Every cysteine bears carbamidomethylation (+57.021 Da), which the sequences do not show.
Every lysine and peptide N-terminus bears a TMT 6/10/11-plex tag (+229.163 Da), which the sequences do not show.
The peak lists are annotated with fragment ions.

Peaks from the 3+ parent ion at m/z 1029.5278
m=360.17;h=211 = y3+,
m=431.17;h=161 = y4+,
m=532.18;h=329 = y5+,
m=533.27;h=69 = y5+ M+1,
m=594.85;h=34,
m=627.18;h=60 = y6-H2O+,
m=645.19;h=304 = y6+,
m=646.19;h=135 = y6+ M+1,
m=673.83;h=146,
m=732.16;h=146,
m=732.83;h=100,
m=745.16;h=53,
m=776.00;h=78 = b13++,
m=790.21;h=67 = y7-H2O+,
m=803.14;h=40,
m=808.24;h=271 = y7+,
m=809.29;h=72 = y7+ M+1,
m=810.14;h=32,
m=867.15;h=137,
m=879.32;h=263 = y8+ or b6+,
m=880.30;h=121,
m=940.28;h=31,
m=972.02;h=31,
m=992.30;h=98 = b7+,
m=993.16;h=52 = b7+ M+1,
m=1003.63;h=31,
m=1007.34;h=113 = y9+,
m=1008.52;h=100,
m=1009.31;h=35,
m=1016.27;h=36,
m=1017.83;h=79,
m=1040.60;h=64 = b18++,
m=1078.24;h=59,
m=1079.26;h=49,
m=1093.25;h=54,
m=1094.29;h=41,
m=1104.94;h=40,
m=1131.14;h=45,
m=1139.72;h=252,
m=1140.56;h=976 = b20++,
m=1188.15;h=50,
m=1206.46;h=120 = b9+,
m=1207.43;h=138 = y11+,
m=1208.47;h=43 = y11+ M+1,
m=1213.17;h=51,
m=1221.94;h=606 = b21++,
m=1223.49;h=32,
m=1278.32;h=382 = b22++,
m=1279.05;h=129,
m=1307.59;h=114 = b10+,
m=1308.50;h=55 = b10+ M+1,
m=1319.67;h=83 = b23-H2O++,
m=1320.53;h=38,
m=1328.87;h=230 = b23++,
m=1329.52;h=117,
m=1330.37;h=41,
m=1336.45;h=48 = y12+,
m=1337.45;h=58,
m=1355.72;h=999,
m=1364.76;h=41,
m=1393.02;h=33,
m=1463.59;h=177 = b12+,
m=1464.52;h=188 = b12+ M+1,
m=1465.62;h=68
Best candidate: CGMTTVLTLTGVSSLEEAQAYLTAGQR (confidence 99%)
Chemical formula: C128[13C]4H221N34[15N]O45S2
Monoisotopic mass: 3085.5627 Da
Precursor error: -0.4 ppm
Bond coverage: 13 of 26
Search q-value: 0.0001
Neutral mass: 3085.562 Da
Stretches of unproven order: C1-L7, T8-L9, G11-V12, S14-L15, E17-A18, Q19-A20, G25-R27

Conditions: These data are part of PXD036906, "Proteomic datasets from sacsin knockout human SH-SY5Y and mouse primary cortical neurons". Source organism: Mus musculus. Proteins were subjected to digestion with trypsin. Fragment ions were generated by CID. Fragment masses are of low resolution, good to about 0.5 m/z.